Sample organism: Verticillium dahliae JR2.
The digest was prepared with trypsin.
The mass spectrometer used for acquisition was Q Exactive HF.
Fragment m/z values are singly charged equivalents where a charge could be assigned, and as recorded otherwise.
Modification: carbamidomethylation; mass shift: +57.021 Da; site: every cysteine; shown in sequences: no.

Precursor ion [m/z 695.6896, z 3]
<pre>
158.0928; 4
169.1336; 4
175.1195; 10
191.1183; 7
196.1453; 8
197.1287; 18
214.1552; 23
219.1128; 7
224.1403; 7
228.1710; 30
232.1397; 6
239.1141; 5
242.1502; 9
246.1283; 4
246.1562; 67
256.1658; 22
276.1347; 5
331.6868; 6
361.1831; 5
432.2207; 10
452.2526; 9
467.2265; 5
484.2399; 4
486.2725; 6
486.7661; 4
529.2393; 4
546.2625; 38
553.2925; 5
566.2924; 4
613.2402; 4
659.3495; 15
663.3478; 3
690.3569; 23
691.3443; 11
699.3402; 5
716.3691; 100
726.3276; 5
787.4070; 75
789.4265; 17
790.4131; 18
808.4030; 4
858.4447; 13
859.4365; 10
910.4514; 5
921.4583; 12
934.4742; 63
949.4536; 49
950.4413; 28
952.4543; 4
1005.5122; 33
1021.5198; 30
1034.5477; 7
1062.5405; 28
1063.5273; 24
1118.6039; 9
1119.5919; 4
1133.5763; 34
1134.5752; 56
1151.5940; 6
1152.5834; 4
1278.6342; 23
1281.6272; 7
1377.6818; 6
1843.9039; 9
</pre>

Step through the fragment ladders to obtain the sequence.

Precursor m/z 695.6896 at 3+ works out to 2084.047 Da neutral mass.

Take water plus a proton (19.018) as the start and read the y series from the C-terminus:
y1 175.1195: +156.1017 = R
y2 246.1562: +71.0367 = A
y3 361.1831: +115.0269 = D
y4 432.2207: +71.0376 = A
y5 546.2625: +114.0418 = N
y6 659.3495: +113.0870 = L/I
y7 716.3691: +57.0196 = G
y8 787.4070: +71.0379 = A
y9 934.4742: +147.0672 = F
y10 1005.5122: +71.0380 = A
y11 1118.6039: +113.0917 = L/I
y12 1278.6342: +160.0303 = C(+57.02)
y? 1843.9039: +565.2697 = residues left unassigned
Going from the last y ion to the whole peptide (MH+): 241.15 = possibly L/I + Q (order not shown)

The b series goes from the N-terminus, and its starting value is a proton (1.007):
b2 242.1502: +241.1429 = possibly L/I + Q (order not shown)
b? 1151.5940: +909.4438 = residues left unassigned

Sequence with mass gaps: <gap 241.1429><gap 565.2697>CLAFAGLNADAR. Read L as L or I.

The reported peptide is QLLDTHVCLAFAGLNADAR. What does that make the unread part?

241.1429: QL, 241.143 by calculation
565.2697: LDTHV, 565.286 by calculation
The peptide's calculated mass is 2084.047 Da.

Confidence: firm
Assigned peaks:
m/z 716.37: y7
m/z 787.41: y8
m/z 246.16: y2
m/z 934.47: y9
m/z 1134.58: b10-NH3
m/z 949.45: b8-H2O
m/z 546.26: y5
m/z 1133.58: b10-H2O
m/z 1005.51: y10
m/z 1062.54: b9-H2O
m/z 950.44: b8-NH3
m/z 1063.53: b9-NH3
m/z 1278.63: y12
m/z 690.36: b6-H2O
m/z 214.16: a2
m/z 790.41: b7-NH3
m/z 789.43: b7-H2O
m/z 659.35: y6
m/z 691.34: b6-NH3
m/z 175.12: y1
m/z 432.22: y4
m/z 452.25: b4-H2O
m/z 1843.90: y17
m/z 1118.60: y11
m/z 242.15: b2
m/z 224.14: b2-H2O
m/z 219.11: int AF
m/z 1281.63: b11-NH3
m/z 191.12: int AF-CO
m/z 1377.68: y13
m/z 1151.59: b10
m/z 361.18: y3
m/z 467.23: int LDTH
m/z 699.34: y7-NH3
m/z 276.13: int FAG
m/z 239.11: int TH
m/z 553.29: b5-H2O
m/z 808.40: y15++
m/z 158.09: y1-NH3
m/z 529.24: y5-NH3
m/z 484.24: b8++